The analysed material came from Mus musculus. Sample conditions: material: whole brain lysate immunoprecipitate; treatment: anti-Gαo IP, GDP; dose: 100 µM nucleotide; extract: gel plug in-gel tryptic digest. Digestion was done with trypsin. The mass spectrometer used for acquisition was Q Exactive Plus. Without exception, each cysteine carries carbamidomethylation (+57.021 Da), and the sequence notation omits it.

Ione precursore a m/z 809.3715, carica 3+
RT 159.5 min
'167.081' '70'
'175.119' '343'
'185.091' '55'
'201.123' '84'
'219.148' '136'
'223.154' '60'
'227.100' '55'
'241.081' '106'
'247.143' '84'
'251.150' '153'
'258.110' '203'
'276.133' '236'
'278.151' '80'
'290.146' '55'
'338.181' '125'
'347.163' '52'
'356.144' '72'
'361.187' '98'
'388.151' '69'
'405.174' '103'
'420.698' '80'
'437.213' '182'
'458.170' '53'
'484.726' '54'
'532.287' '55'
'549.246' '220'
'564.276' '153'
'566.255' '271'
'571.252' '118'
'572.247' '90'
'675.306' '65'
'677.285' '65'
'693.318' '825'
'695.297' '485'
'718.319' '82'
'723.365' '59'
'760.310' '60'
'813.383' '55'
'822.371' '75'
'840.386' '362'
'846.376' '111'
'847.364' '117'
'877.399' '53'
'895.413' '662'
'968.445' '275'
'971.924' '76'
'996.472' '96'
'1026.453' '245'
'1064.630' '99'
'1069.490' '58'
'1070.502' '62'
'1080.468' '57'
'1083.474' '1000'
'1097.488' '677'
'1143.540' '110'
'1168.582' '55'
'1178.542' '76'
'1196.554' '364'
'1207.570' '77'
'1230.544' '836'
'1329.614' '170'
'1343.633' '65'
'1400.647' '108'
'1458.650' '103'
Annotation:
y_1 +R: 175.119
y_2 +D: 290.146
y_3 +F: 437.213
y_4 +E: 566.255
y_5 +E: 695.297
y_7 +SI: 895.413
y_8 +M: 1026.453
y_9 +G: 1083.474
y_10 +F: 1230.544
y_11 +V: 1329.614
y_12 +E: 1458.650
b_2 +HL: 251.150
b_3 +S: 338.181
b_5 +PE: 564.276
b_6 +E: 693.318
b_6 2+: 347.163
b_7 +F: 840.386
b_7 2+: 420.698
b_8 +Q: 968.445
b_8 2+: 484.726
b_9 +E: 1097.488
b_9 2+: 549.246
b_10 +V: 1196.554
b_11 +F: 1343.633
b_12 +G: 1400.647
y_5-H2O: 677.285
y_7-H2O: 877.399
b_6-H2O: 675.306
b_7-H2O: 822.371
b_9-NH3: 1080.468
b_10-H2O: 1178.542
a_2: 223.154
a_9: 1069.490
internal SP-H2O: 167.081
internal SP: 185.091
internal LS: 201.123
internal VF-CO: 219.148
internal PE: 227.100
internal VF: 247.143
internal QE: 258.110
internal FQ: 276.133
internal PEE: 356.144
internal EFQ: 405.174
internal PEEFQE: 760.310
a_9 isotope: 1070.502
ID: HLSPEEFQEVFGMSIEEFDR [99%]
Error: +1.3 ppm
Share of listed intensity explained: 86%
Cleavages seen: 16 of 19
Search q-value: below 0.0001
From protein: Actin-binding LIM protein 2 (Ablim2, Q8BL65)
Taxon: Mus musculus
Order not fixed by the main ion series: H1-L2, P4-E5, S14-I15